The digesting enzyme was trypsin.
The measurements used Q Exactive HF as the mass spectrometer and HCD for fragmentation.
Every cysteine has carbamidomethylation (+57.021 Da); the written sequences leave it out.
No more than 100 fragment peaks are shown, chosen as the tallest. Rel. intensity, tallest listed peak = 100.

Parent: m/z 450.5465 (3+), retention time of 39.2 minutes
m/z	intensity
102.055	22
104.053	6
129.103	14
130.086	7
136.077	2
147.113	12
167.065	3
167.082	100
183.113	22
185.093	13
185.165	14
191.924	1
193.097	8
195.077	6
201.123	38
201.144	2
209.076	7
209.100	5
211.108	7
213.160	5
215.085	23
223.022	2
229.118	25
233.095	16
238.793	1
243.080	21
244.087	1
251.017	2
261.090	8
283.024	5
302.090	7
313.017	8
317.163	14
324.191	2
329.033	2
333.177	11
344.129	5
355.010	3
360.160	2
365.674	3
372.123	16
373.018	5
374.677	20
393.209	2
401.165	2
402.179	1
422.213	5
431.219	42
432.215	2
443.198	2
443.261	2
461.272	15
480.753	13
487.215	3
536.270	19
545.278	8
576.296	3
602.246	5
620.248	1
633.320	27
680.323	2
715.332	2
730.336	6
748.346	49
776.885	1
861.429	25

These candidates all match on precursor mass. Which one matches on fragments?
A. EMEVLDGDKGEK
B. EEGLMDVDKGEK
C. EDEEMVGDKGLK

Answer: A
Matched ions (b and y): 13 for A, 4 for B and 1 for C.

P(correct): 0.99
Fragment assignments:
102.055,a1
104.053,imm(M)
129.103,y1-H2O
130.086,y1-NH3
147.113,y1
185.165,internal-VL-CO
201.123,internal-EV-CO
211.108,internal-EV-H2O
213.160,internal-VL
229.118,internal-EV
233.095,a2
243.080,b2-H2O
261.090,b2
317.163,y6++
333.177,y3
360.160,internal-MEV
365.674,y7-H2O++
372.123,b3-H2O
374.677,y7++
401.165,internal-LDGD
422.213,y8-H2O++
431.219,y8++
443.261,y4-H2O
461.272,y4
480.753,y9++
536.270,y10-H2O++
545.278,y10++
576.296,y5
633.320,y6
730.336,y7-H2O
748.346,y7
861.429,y8